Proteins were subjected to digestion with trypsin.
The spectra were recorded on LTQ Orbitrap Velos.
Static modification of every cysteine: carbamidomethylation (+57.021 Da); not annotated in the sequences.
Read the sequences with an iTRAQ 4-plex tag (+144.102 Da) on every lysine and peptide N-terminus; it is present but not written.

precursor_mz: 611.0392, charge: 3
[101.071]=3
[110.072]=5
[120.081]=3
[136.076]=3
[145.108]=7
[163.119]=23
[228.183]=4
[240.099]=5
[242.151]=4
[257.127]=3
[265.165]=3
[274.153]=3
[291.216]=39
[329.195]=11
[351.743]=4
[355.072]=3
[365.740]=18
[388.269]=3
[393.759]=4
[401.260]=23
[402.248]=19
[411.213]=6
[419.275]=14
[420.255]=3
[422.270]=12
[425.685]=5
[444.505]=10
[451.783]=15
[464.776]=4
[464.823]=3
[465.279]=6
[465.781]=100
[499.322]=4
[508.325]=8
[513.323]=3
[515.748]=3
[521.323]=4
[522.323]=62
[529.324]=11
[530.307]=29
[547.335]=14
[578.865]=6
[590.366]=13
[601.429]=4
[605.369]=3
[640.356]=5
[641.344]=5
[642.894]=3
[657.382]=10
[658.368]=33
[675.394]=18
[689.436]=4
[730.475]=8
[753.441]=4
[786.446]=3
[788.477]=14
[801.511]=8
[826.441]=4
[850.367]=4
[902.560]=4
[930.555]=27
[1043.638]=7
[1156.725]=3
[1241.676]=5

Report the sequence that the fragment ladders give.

Precursor (3+) at m/z 611.0392: neutral mass 1830.096 Da.

From a start of water plus a proton (19.018), the y ions read from the C-terminal end:
y1 291.216: +272.198 = K(+144.10)
y2 419.275: +128.059 = Q
y3 547.335: +128.060 = Q
y4 675.394: +128.059 = Q
y5 788.477: +113.083 = L/I
The last y ion falls 1042.63 short of MH+, which corresponds to an open gap

b series read N-terminus first; origin at a proton (1.007):
b? 601.429: +600.422 = an open gap
b? 730.475: +129.046 = E
b? 801.511: +71.036 = A
b? 930.555: +129.044 = E
b? 1043.638: +113.083 = L/I
b? 1156.725: +113.087 = L/I

The steps fix (600.422 Da)EAELLQQQK, where a mass stands for residues that they leave open. L = Leu or Ile.

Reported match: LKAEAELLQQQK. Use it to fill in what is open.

- [+144.1021]-LK[+144.1021]A: calculated 600.420, observed 600.422
Calculated mass 1830.094 Da; observed 1830.096 Da.

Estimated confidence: high, 99%
What each peak is:
291.22,y1+ +K
419.28,y2+ +Q
547.34,y3+ +Q
675.39,y4+ +Q
788.48,y5+ +L
601.43,b3+ +LKA
730.48,b4+ +E
365.74,b4++
801.51,b5+ +A
401.26,b5++
930.56,b6+ +E
465.78,b6++
1043.64,b7+ +L
522.32,b7++
1156.73,b8+ +L
578.87,b8++
642.89,b9++ +Q
402.25,y2-NH3+
529.32,y3-H2O+
530.31,y3-NH3+
657.38,y4-H2O+
658.37,y4-NH3+
902.56,a6+
605.37,prec-NH3+++
242.15,internal LQ
257.13,internal QQ
101.07,immonium Q
145.11,cleaved tag